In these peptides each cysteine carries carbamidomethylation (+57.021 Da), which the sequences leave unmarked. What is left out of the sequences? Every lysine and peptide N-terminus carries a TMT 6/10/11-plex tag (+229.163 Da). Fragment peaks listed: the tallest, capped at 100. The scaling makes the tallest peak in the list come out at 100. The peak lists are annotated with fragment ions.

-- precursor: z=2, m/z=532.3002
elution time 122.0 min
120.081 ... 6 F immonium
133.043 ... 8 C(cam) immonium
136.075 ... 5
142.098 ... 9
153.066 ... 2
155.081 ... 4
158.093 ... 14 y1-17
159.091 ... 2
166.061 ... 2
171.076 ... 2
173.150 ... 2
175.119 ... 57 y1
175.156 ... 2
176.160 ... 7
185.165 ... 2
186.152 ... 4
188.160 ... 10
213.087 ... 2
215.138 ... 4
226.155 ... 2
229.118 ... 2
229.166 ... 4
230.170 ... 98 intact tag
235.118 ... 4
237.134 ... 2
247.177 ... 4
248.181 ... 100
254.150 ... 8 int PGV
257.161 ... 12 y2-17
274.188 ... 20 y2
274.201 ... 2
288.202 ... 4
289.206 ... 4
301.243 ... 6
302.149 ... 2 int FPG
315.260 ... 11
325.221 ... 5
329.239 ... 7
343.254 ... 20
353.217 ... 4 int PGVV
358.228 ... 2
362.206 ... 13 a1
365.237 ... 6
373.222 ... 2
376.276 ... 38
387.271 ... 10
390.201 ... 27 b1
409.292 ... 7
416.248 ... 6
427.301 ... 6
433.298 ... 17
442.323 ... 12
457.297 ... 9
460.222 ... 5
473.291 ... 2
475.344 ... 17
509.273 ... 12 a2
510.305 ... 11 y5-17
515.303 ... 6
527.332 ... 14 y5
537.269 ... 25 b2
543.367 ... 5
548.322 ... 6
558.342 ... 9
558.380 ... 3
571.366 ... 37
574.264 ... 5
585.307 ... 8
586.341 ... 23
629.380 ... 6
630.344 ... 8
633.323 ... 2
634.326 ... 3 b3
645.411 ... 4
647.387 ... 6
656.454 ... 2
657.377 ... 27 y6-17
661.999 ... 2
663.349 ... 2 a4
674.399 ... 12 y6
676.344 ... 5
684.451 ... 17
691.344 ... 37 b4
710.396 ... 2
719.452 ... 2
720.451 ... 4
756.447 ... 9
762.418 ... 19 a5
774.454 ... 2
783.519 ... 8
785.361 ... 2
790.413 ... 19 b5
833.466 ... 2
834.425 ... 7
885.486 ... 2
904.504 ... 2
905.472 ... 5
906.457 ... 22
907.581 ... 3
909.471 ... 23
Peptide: CFPGVVR
Conf.: near certain
Molecular formula: C45[13C]4H79N12[15N]O11S; Error: +1.1 ppm; Explained intensity: 42%; Backbone bonds with an ion: 6 of 6; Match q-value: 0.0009; Protein: 4'-phosphopantetheine phosphatase (PANK4, Q9NVE7); Organism: Homo sapiens; Order not shown by the fragments: none

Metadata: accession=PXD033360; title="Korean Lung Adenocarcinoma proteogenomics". Sample from Homo sapiens. Conditions of this sample: material: lung tissue; clinical group: never-smoker lung adenocarcinoma without EGFR or ALK alteration; extract: tryptic peptides, high-pH reversed-phase fraction, global proteome; fraction: 8. Digested with trypsin. Mass spectrometer Q Exactive, fragmentation HCD.